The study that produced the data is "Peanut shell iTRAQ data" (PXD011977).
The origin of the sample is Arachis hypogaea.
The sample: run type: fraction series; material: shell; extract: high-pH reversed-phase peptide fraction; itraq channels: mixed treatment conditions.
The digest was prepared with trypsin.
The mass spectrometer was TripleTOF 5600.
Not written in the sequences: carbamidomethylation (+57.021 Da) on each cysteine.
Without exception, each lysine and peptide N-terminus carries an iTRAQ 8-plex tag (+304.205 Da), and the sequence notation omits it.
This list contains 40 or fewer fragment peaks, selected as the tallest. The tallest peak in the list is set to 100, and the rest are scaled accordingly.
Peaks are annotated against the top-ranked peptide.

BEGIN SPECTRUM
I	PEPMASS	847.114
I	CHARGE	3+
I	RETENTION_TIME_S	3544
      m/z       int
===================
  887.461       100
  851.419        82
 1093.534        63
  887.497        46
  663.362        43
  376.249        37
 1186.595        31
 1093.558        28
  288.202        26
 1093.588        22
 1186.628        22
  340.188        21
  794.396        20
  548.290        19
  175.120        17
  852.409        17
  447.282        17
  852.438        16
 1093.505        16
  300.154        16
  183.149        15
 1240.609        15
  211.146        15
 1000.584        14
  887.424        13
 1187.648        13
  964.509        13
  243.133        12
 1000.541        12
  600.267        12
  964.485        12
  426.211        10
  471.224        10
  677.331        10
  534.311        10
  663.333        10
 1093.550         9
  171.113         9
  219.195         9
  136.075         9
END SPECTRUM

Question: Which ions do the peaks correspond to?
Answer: {"y1": 175.12, "y2": 288.20, "y4": 548.29, "y5": 677.33, "y7": 887.46, "y8": 1000.54, "y10": 1186.63, "b1": 376.25, "b2": 447.28, "b3": 534.31, "b4": 663.36, "b5": 794.40, "b6": 851.42, "b7": 964.51, "b8": 1093.55, "b9": 1240.61, "internal GL": 171.11, "internal LE": 243.13, "internal GLE": 300.15, "internal EIP": 340.19, "internal PLEM": 471.22, "internal PLEME": 600.27}

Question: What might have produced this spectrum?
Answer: {"AASEMGLEFLGEIPLEMEIR": 0.99}

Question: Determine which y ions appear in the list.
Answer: y1, y2, y4, y5, y7, y8 and y10.